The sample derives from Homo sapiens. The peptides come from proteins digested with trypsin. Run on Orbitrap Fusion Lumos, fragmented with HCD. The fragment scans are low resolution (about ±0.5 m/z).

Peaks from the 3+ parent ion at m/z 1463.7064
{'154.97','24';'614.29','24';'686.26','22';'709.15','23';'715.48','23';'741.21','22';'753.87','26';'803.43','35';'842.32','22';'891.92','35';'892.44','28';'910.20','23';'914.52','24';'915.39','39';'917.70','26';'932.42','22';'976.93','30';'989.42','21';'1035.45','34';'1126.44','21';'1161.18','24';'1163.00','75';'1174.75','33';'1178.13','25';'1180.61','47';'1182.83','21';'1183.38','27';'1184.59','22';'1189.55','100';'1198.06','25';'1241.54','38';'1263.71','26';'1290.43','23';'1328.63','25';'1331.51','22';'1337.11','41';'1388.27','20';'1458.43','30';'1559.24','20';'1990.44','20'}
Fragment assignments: y11 (1241.54), y14++ +AGH (753.87), y16++ +YI (892.44), y21++ (1163.00), y22++ +A (1198.06), y24++ +NY (1337.11), b8 (932.42), b22++ (1183.38), b8-H2O (914.52), b8-NH3 (915.39), y22-H2O++ or y22-NH3++ (1189.55)
Peptide matches: {"QALVEFEDVLGAC(cam)NAVNYAADNQIYIAGHPAFVNYSTSQK with an M+1 precursor": 0.45, "QALVEFEDVLGAC(cam)NAVN(deam)YAADNQIYIAGHPAFVNYSTSQK": 0.05, "something else": 0.50}